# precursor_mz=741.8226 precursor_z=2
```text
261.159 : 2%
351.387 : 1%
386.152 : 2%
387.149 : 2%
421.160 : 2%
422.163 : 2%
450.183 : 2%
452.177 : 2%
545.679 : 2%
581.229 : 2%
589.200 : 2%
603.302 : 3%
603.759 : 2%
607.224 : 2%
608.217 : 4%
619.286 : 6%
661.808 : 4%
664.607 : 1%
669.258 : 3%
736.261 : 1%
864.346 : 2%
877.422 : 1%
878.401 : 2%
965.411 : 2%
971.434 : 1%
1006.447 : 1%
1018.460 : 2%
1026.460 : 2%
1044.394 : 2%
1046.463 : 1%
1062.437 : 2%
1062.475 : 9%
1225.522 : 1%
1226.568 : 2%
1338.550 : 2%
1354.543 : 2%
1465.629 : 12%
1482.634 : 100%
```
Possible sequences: {"C[Carbamidomethyl]PYGEEKPTC[Carbamidomethyl]NK": 0.99}
Molecular formula: C61H95N17O22S2
Monoisotopic mass: 1481.6279 Da
Precursor mass error: +1.9 ppm
Matched intensity: 69%
Bond coverage: 7 of 11
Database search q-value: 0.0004
Observed mass: 1481.631 Da
Order taken from the database: P2-Y3, G4-E5, P8-T9, N11-K12
Fragment ions: precursor = 1482.634 | y9 = 1062.475 | y5 = 619.286 | y11++ = 661.808 | b9 = 1062.437 | b5 = 607.224 | y2 = 261.159 | b5-H2O = 589.200 | b3 = 421.160 | b7 = 864.346 | b6 = 736.261

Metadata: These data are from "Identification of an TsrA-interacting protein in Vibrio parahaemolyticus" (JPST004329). Conditions of this sample: organism: Vibrio parahaemolyticus; strain: RIMD2210633. Proteins were digested with trypsin.